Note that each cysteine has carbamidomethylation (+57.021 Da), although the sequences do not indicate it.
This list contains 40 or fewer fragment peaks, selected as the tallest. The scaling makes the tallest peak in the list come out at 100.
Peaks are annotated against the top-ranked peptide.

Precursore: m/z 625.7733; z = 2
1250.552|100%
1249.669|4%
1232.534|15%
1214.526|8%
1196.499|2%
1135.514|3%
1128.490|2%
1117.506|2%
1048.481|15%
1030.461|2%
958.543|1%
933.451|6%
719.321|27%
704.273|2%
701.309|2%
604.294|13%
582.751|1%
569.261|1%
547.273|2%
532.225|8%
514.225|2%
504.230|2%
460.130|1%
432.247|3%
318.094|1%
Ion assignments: none made
Proposed sequence: no peptide assigned

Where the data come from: Sample species: Mus musculus. Experimental condition: material: kidney. The proteins underwent trypsin digestion. Tandem mass spectra were obtained on timsTOF Pro. Charge deconvolution was applied to those fragments whose charge was readable.